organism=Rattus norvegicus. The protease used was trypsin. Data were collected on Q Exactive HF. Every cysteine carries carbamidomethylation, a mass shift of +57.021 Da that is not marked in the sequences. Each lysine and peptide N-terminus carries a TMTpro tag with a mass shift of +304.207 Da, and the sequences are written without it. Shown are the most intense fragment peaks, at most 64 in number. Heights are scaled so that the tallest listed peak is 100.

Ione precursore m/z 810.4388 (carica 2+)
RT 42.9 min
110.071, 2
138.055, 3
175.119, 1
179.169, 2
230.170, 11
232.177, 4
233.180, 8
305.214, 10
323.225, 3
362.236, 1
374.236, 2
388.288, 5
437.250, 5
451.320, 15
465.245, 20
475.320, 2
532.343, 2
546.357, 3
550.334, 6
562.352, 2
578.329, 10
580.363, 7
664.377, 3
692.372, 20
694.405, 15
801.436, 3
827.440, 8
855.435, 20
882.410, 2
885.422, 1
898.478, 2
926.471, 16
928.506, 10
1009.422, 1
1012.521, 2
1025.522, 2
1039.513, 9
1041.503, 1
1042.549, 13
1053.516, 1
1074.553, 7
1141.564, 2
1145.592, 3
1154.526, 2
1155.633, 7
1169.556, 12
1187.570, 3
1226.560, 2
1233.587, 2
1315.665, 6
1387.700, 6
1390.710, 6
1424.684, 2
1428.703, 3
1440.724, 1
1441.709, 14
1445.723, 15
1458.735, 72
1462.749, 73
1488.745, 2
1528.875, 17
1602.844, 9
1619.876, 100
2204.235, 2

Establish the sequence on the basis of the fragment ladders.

Precursor record: m/z 810.4388 | charge 2+ | neutral mass 1618.863 Da.

From the C-terminus, the y series, with water plus one proton (19.018) as its origin:
y1 451.320: +432.302 = K(+304.21)
y2 580.363: +129.043 = E
y3 694.405: +114.042 = N
y5 928.506: +234.101 = tentatively A + Y, or F + S, or H + P, order unknown
y6 1042.549: +114.043 = N
y7 1155.633: +113.084 = L/I
MH+ minus the last y ion: 464.24 = C(+57.02) with the terminal +304.21

b ladder as read from the N-terminus, with a proton (1.007) as the base:
b1 465.245: +464.238 = C(+57.02) with the terminal +304.21
b2 578.329: +113.084 = L/I
b3 692.372: +114.043 = N
b4 855.435: +163.063 = Y
b5 926.471: +71.036 = A
b7 1169.556: +243.085 = tentatively D + Q, or E + N, or G + W, order unknown
From the last b ion up to MH+ less water: 432.30 = K(+304.21)

matched_peptide = CINYANEK; calculated_mass = 1618.863 Da. The steps do not tell L from I, so the letters chosen there are not shown by the ladders.

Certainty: very strong
Ion assignments:
cleaved tag 305.21
a1 437.25
y1 451.32
b1 465.25
a2 550.33
y2-H2O 562.35
b2 578.33
y2 580.36
a3 664.38
b3 692.37
y3 694.41
precursor-H2O(2+) 801.44
a4 827.44
b4 855.44
a5 898.48
b5 926.47
y5 928.51
y6-NH3 1025.52
y6 1042.55
a7 1141.56
y7 1155.63
b7 1169.56
precursor 1619.88